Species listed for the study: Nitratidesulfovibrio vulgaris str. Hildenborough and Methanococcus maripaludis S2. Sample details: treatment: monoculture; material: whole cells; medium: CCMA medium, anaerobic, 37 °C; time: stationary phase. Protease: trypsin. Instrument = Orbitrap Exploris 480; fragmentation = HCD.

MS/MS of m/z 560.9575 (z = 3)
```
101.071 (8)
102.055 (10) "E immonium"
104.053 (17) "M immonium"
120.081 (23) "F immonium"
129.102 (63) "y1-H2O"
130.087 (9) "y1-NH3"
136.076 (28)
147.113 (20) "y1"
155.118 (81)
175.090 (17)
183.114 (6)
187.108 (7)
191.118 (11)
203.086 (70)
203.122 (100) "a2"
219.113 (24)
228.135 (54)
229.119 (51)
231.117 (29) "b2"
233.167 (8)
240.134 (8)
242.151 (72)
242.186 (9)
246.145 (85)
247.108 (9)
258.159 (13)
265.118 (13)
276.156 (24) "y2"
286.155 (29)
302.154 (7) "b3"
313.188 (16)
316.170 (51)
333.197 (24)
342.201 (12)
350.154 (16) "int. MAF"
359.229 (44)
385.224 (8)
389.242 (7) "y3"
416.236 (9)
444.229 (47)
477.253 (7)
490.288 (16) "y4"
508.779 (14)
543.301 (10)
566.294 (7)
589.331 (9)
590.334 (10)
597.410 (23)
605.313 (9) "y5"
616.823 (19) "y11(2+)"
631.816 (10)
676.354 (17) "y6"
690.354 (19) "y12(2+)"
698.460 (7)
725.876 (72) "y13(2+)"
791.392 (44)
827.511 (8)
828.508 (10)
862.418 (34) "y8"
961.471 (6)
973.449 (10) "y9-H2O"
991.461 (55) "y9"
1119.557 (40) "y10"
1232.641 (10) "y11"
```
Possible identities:
1) VMAFIKEADADTIEK (almost certain, 99%)
Modifications: none | Molecular formula: C74H121N17O25S | Intensity explained: 39% | Bonds covered: 12 of 14 | Protein's organism: Methanococcus maripaludis